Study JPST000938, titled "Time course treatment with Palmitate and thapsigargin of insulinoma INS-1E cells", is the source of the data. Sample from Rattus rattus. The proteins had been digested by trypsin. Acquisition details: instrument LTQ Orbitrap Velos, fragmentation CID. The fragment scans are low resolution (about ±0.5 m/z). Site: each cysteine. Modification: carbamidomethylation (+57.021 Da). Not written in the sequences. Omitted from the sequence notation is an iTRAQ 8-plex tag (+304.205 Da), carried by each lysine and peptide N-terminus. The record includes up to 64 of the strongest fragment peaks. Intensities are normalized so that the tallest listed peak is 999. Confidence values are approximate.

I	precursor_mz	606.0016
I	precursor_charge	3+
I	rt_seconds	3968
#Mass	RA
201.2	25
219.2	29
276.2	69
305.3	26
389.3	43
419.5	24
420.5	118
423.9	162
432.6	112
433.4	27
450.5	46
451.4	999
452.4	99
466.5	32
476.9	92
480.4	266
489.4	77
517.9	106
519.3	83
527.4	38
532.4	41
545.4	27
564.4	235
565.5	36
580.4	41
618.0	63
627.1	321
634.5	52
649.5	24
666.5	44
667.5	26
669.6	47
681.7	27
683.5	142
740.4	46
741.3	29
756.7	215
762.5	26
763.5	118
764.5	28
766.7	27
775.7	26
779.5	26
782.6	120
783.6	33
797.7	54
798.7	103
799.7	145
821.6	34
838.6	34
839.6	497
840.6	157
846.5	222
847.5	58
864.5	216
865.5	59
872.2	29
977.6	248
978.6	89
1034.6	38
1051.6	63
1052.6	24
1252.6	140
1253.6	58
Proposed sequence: DVDETIGW[Dioxidation]IK, 0.90
Modified residues: dioxidation on W8 | Chemical formula: C67[13C]14H130N18[15N]2O26 | Precursor error: -2.5 ppm | Matched intensity: 78% | Order not shown by the fragments: D1-V2
Peak identities: 451.4 y1, 839.6 y4, 627.1 b8^2, 480.4 b6-H2O^2, 977.6 b6, 564.4 y2, 846.5 b5-H2O, 864.5 b5, 423.9 b5-H2O^2, 840.6 y4 M+1, 683.5 b9^2, 1252.6 b8, 782.6 y3, 763.5 b4, 420.5 y4^2 or b1, 432.6 b5^2, 517.9 b7^2, 452.4 y1 M+1, 476.9 y5^2, 978.6 b6 M+1, 519.3 b2, 489.4 b6^2, 618.0 b8-H2O^2, 865.5 b5 M+1, 1253.6 b8 M+1, 847.5 b5-H2O M+1, 634.5 b3, 527.4 y6^2, 1034.6 b7, 565.5 y2 M+1, 821.6 y4-H2O, 783.6 y3 M+1, 764.5 b4 M+1, 649.5 y8^2